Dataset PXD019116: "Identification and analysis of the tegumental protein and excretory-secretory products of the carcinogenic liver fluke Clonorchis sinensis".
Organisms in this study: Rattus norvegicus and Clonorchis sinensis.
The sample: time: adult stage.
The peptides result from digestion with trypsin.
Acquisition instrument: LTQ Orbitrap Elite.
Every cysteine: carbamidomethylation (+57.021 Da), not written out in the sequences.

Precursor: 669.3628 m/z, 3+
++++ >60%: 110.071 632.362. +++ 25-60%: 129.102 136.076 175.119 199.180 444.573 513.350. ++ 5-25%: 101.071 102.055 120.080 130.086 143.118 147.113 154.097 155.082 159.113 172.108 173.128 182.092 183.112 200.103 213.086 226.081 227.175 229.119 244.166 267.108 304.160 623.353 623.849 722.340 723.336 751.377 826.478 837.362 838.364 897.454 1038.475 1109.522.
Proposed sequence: QALDSIDPPSRPTDKPLR 85%
Chemical formula: C86H144N26O29
Theoretical neutral mass: 2005.0593 Da
Error: +3.6 ppm
Explained intensity: 36%
Cleavages seen: 5 of 17
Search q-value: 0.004
Species: Clonorchis sinensis
Measured neutral mass: 2005.067 Da
Peptide ends: one end was not made by the enzyme
Assignments: y1 +R at 175.119, y4 +KPL at 513.350, y7 +PTD at 826.478, y11 2+ at 632.362, b2 +QA at 200.103, y11-H2O 2+ at 623.353, y11-NH3 2+ at 623.849, b2-H2O at 182.092, a1 at 101.071, a2 at 172.108